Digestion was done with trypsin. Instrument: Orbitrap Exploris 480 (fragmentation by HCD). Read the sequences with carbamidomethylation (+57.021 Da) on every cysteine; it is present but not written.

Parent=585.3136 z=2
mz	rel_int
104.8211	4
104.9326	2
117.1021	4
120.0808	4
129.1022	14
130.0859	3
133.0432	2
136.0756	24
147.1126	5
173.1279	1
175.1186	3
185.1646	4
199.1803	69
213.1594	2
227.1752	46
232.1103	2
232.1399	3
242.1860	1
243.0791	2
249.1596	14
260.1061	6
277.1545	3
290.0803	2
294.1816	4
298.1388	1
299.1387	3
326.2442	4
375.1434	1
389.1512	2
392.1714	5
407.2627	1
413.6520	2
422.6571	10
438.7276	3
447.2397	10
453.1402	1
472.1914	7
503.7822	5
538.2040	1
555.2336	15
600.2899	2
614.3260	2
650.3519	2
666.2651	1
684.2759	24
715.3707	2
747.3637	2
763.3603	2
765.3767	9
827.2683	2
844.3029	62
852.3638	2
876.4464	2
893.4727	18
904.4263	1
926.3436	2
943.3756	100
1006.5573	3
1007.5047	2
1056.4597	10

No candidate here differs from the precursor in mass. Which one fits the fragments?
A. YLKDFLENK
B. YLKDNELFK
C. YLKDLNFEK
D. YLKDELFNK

Option B: YLKDNELFK.

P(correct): 0.99
Assigned peaks: 136.0756 [imm. Y], 893.4727 [y7+], 249.1596 [a2+], 129.1022 [y1-H2O+], 447.2397 [y7++], 765.3767 [y6+], 147.1126 [y1+], 503.7822 [y8++], 294.1816 [y2+], 120.0808 [imm. F], 130.0859 [y1-NH3+], 438.7276 [b7++], 277.1545 [b2+], 1006.5573 [y8+], 876.4464 [b7+], 650.3519 [y5+], 747.3637 [y6-H2O+], 763.3603 [b6+], 407.2627 [y3+]
Likely co-fragmented peptide: IIVCEYCGR (2+), giving 175.1186 [y1+], 227.1752 [b2+], 232.1399 [y2+], 326.2442 [b3+], 392.1714 [y3+], 555.2336 [y4+], 684.2759 [y5+], 844.3029 [y6+], 943.3756 [y7+], 1056.4597 [y8+]